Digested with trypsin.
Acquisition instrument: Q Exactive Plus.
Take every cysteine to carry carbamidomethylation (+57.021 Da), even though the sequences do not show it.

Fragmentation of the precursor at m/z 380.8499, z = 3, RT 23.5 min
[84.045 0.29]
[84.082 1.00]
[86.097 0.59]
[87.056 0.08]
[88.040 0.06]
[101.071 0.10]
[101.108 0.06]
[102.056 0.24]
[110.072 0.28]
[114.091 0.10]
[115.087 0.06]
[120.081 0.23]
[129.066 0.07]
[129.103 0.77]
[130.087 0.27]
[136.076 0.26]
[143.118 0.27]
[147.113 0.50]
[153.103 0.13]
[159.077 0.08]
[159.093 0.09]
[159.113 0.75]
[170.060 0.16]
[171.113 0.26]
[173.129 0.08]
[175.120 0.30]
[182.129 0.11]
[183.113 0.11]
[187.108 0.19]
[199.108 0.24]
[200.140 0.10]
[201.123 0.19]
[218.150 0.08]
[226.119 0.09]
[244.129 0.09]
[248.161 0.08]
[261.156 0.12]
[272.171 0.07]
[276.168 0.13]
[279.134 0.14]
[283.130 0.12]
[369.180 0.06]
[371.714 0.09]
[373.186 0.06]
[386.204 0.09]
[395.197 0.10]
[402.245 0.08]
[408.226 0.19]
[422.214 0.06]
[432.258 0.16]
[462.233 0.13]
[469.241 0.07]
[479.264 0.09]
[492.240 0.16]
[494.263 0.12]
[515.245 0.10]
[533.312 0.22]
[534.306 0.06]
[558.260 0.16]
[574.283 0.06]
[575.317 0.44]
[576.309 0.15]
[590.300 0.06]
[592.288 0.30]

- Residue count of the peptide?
  It contains 9 residues.

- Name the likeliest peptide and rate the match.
  KQEM(+15.99)EAFNK (high)

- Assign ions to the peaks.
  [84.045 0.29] [immonium E-H2O]
[84.082 1.00] [immonium K-NH3]
[86.097 0.59] [none]
[87.056 0.08] [immonium N]
[88.040 0.06] [none]
[101.071 0.10] [immonium Q]
[101.108 0.06] [a1]
[102.056 0.24] [immonium E]
[110.072 0.28] [none]
[114.091 0.10] [none]
[115.087 0.06] [none]
[120.081 0.23] [immonium F]
[129.066 0.07] [none]
[129.103 0.77] [y1-H2O]
[130.087 0.27] [y1-NH3]
[136.076 0.26] [none]
[143.118 0.27] [none]
[147.113 0.50] [y1]
[153.103 0.13] [none]
[159.077 0.08] [none]
[159.093 0.09] [none]
[159.113 0.75] [none]
[170.060 0.16] [none]
[171.113 0.26] [none]
[173.129 0.08] [none]
[175.120 0.30] [none]
[182.129 0.11] [none]
[183.113 0.11] [none]
[187.108 0.19] [none]
[199.108 0.24] [none]
[200.140 0.10] [none]
[201.123 0.19] [none]
[218.150 0.08] [none]
[226.119 0.09] [none]
[244.129 0.09] [y2-NH3]
[248.161 0.08] [none]
[261.156 0.12] [y2]
[272.171 0.07] [none]
[276.168 0.13] [none]
[279.134 0.14] [none]
[283.130 0.12] [none]
[369.180 0.06] [b3-NH3]
[371.714 0.09] [none]
[373.186 0.06] [none]
[386.204 0.09] [b3]
[395.197 0.10] [none]
[402.245 0.08] [none]
[408.226 0.19] [y3]
[422.214 0.06] [none]
[432.258 0.16] [none]
[462.233 0.13] [y4-NH3]
[469.241 0.07] [b4-CH4SO]
[479.264 0.09] [y4]
[492.240 0.16] [none]
[494.263 0.12] [none]
[515.245 0.10] [none]
[533.312 0.22] [none]
[534.306 0.06] [none]
[558.260 0.16] [none]
[574.283 0.06] [none]
[575.317 0.44] [none]
[576.309 0.15] [none]
[590.300 0.06] [y5-H2O]
[592.288 0.30] [none]

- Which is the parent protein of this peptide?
  Spectrin beta chain (Sptbn2, Q68FG2), residues 2228 to 2236.